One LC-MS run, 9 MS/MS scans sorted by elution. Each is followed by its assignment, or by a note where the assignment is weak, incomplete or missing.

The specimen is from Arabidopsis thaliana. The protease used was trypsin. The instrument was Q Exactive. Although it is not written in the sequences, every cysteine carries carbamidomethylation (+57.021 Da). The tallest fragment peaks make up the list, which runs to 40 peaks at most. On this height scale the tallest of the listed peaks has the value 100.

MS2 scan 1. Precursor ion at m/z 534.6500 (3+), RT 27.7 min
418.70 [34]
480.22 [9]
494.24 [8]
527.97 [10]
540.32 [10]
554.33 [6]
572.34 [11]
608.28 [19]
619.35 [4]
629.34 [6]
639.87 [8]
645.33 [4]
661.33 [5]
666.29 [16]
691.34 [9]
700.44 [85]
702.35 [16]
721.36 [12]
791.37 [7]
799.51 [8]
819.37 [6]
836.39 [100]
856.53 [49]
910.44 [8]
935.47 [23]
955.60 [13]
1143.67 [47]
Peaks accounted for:
| m/z | ion |
|---|---|
| 799.51 | y7 |
| 856.53 | y8 |
| 955.60 | y9 |
| 1143.67 | y11 |
| 572.34 | y11++ |
| 629.34 | b6-H2O |
| 554.33 | int. PNTIK |
Proposed sequence: MITISTVGVPNTIKK (90%)
Formula: C71H128N18O21S; Calculated monoisotopic mass: 1600.9222 Da; Observed mass: 1600.928 Da; Stretches of unproven order: M1-I4, S5-T6, V9-K15

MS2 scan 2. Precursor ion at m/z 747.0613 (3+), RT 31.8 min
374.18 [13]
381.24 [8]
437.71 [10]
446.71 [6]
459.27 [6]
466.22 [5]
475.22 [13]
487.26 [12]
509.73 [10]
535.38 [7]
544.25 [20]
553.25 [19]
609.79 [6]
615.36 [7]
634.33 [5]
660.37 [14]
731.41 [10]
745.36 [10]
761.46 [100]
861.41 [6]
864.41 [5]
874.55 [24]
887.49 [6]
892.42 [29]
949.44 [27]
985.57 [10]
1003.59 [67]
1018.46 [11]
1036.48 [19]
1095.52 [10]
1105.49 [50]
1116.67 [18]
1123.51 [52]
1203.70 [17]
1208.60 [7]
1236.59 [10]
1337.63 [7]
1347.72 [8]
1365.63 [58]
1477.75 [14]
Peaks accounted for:
| m/z | ion |
|---|---|
| 761.46 | y6 |
| 381.24 | y6++ |
| 874.55 | y7 |
| 1003.59 | y8 |
| 1116.67 | y9 |
| 1203.70 | y10 |
| 892.42 | b8 |
| 446.71 | b8++ |
| 949.44 | b9 |
| 475.22 | b9++ |
| 1036.48 | b10 |
| 1123.51 | b11 |
| 1236.59 | b12 |
| 1365.63 | b13 |
| 985.57 | y8-H2O |
| 745.36 | b7-H2O |
| 437.71 | b8-H2O++ |
| 466.22 | b9-H2O++ |
| 1018.46 | b10-H2O |
| 509.73 | b10-H2O++ |
| 1105.49 | b11-H2O |
| 553.25 | b11-H2O++ |
| 609.79 | b12-H2O++ |
| 1095.52 | a11 |
| 1208.60 | a12 |
| 1337.63 | a13 |
| 487.26 | int. IPEF |
| 615.36 | int. PEFLK |
Proposed sequence: RPSSSFTEGSSIEIPEFLKK (90%)
Formula: C100H159N25O33; Calculated monoisotopic mass: 2238.1532 Da; Observed mass: 2238.162 Da; Stretches of unproven order: R1-E8, P15-K20

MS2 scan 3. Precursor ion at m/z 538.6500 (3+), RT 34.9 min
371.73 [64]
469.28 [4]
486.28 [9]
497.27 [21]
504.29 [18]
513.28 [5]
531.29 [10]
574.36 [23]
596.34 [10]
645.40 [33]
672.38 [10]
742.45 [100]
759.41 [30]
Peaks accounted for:
| m/z | ion |
|---|---|
| 574.36 | y5 |
| 645.40 | y6 |
| 742.45 | y7 |
| 371.73 | y7++ |
| 504.29 | b4 |
| 672.38 | b6 |
| 759.41 | b7 |
| 486.28 | b4-H2O |
Proposed sequence: DLKFPASIPASLQVK (90%)
Formula: C75H124N18O21; Calculated monoisotopic mass: 1612.9188 Da; Observed mass: 1612.928 Da; Stretches of unproven order: D1-F4, P5-A6, S11-K15

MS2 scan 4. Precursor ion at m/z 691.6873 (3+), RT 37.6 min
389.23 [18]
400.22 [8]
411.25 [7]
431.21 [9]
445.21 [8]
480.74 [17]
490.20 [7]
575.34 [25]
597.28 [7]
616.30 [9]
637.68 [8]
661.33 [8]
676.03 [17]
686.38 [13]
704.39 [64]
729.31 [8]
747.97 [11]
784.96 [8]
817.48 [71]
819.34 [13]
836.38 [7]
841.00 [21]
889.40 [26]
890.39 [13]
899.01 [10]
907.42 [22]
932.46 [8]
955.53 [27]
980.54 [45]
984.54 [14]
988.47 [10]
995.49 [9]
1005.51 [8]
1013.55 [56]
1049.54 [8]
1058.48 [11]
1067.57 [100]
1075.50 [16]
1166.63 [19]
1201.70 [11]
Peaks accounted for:
| m/z | ion |
|---|---|
| 389.23 | y3 |
| 575.34 | y5 |
| 704.39 | y6 |
| 817.48 | y7 |
| 980.54 | y8 |
| 1067.57 | y9 |
| 1166.63 | y10 |
| 836.38 | b7 |
| 907.42 | b8 |
| 686.38 | y6-H2O |
| 1049.54 | y9-H2O |
| 490.20 | b4-H2O |
| 819.34 | b7-NH3 |
| 889.40 | b8-H2O |
| 890.39 | b8-NH3 |
| 445.21 | b8-H2O++ |
| 988.47 | b9-H2O |
| 1075.50 | b10-H2O |
| 400.22 | int. KEAA |
Proposed sequence: QYSEKEAAVSYLESVIEK (90%)
Formula: C92H145N21O33; Calculated monoisotopic mass: 2072.0314 Da; Observed mass: 2072.040 Da; Stretches of unproven order: Q1-A7, S14-V15, I16-K18

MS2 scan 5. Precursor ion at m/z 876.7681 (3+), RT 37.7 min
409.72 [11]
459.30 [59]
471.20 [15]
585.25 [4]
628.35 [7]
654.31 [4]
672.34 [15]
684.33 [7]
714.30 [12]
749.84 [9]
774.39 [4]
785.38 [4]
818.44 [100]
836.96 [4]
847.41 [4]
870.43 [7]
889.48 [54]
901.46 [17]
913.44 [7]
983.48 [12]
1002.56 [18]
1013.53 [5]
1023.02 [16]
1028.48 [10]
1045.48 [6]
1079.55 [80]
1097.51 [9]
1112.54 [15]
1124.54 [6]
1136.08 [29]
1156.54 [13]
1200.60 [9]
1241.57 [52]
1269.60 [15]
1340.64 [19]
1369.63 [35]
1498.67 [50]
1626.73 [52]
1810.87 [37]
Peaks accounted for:
| m/z | ion |
|---|---|
| 459.30 | y4 |
| 818.44 | y7 |
| 409.72 | y7++ |
| 889.48 | y8 |
| 1002.56 | y9 |
| 901.46 | y15++ |
| 1079.55 | y18++ |
| 1136.08 | y19++ |
| 1200.60 | y20++ |
| 585.25 | b5 |
| 714.30 | b6 |
| 983.48 | b8 |
| 1112.54 | b9 |
| 1241.57 | b10 |
| 1369.63 | b11 |
| 1498.67 | b12 |
| 749.84 | b12++ |
| 1626.73 | b13 |
| 1810.87 | b15 |
| 1013.53 | y17-H2O++ |
| 672.34 | int. PFDPSK |
Proposed sequence: [+42.0106]-ADEINEIREEQEQLAPFDPSKK (99%)
Formula: C113H178N30O42; Calculated monoisotopic mass: 2627.2715 Da; Observed mass: 2627.282 Da; Stretches of unproven order: A1-D2, P16-D18, P19-K22

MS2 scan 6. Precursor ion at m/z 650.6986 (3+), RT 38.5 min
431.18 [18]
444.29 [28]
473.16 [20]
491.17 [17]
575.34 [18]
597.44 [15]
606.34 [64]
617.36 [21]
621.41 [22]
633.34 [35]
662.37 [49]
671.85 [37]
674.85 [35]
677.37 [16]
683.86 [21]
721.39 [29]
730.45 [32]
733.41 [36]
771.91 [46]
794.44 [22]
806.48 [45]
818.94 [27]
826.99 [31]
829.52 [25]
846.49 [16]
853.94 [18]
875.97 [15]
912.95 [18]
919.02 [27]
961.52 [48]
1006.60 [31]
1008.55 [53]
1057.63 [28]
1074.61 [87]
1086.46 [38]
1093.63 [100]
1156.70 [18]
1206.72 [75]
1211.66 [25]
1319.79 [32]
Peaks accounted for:
| m/z | ion |
|---|---|
| 444.29 | y4 |
| 806.48 | y7 |
| 1006.60 | y9 |
| 1093.63 | y10 |
| 1206.72 | y11 |
| 1319.79 | y12 |
| 919.02 | y17++ |
| 431.18 | b4 |
Proposed sequence: LSDDSLLLSSISFKPSLK (90%)
Formula: C88H148N20O29; Calculated monoisotopic mass: 1949.0721 Da; Observed mass: 1949.074 Da; Stretches of unproven order: S2-D4, S5-L6, S10-I11, S12-K14, P15-K18
Likely interfering peptide: VPTPNVSVVDLVINVEKK (3+), giving y5 617.36, y6 730.45, y7 829.52, b10 1008.55, y9 1057.63, y10 1156.70

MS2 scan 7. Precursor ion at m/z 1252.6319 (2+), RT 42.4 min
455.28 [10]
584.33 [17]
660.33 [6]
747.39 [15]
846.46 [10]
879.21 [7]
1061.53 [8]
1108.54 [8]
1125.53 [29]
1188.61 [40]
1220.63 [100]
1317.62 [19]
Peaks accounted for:
| m/z | ion |
|---|---|
| 1317.62 | y10 |
| 584.33 | b5 |
| 747.39 | b6 |
| 846.46 | b7 |
| 1125.53 | y9-CH4SO |
| 1220.63 | parent-CH4SO++ |
Proposed sequence: DILLEYVQNVKPEFM[+15.9949]EM[+15.9949]FVK (60%)
Observed mass: 2503.249 Da

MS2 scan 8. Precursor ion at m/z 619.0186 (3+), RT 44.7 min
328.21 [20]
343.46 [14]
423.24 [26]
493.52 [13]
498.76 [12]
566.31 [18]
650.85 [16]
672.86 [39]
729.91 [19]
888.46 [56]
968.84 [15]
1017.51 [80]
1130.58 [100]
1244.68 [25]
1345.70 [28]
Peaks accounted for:
| m/z | ion |
|---|---|
| 888.46 | y7 |
| 1017.51 | y8 |
| 1130.58 | y9 |
| 672.86 | y11++ |
Proposed sequence: NGLLITLLETNHLFEK (90%)
Formula: C85H139N21O25; Calculated monoisotopic mass: 1854.0251 Da; Observed mass: 1854.034 Da; Stretches of unproven order: N1-I5, T6-L7, T10-K16

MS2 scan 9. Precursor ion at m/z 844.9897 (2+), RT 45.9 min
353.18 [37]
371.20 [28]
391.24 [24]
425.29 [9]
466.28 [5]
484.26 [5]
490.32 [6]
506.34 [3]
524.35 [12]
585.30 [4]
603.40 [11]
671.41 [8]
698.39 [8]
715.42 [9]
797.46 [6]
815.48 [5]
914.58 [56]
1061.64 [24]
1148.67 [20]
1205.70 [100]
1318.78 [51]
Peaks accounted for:
| m/z | ion |
|---|---|
| 391.24 | y3 |
| 914.58 | y8 |
| 1061.64 | y9 |
| 1148.67 | y10 |
| 1205.70 | y11 |
| 1318.78 | y12 |
| 371.20 | b3 |
| 524.35 | int. PTILV |
| 671.41 | int. PTILVF |
Proposed sequence: ELQLGSFPTILVFPK (90%)
Formula: C82H129N17O21; Calculated monoisotopic mass: 1687.9549 Da; Observed mass: 1687.965 Da; Stretches of unproven order: E1-Q3, P8-V12, F13-K15